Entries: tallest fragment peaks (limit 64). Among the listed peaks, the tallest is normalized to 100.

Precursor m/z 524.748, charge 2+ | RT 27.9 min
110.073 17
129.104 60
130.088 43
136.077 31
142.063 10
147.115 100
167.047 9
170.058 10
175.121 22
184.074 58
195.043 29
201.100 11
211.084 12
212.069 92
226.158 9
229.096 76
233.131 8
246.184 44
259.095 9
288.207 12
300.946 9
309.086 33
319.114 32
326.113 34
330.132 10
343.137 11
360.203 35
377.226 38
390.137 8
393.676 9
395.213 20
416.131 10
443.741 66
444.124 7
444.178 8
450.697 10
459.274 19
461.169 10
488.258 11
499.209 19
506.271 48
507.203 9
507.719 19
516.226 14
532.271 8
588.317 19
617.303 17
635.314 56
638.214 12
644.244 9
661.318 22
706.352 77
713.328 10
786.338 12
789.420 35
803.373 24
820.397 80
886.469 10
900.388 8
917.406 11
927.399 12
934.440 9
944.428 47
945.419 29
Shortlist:
- NNNAEEMVK, 0.99
Calculated monoisotopic mass: 1047.4655 Da
Bonds covered: 8 of 8
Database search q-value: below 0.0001
From protein: Cysteine desulfurase (KII88_07440, A0AB35G131)
Protein's organism: Leuconostoc gelidum
Order not shown by the fragments: none
Annotated peaks: 129.104 is y1-18, 130.088 is y1-17, 147.115 is y1, 201.100 is a2, 211.084 is b2-18, 212.069 is b2-17, 229.096 is b2, 246.184 is y2, 259.095 is int. EE, 326.113 is b3-17, 330.132 is int. AEE, 343.137 is b3, 360.203 is y3-17, 377.226 is y3, 390.137 is int. EEM, 444.178 is int. NAEE, 488.258 is y4-18, 506.271 is y4, 617.303 is y5-18, 635.314 is y5, 706.352 is y6, 803.373 is y7-17, 820.397 is y7, 917.406 is y8-17, 934.440 is y8

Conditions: Conditions of this sample: material: bacterial cells; medium: meat simulation medium; time: exponential growth phase. The proteins underwent trypsin digestion. Fragmentation by HCD; spectra measured on Q Exactive HF-X.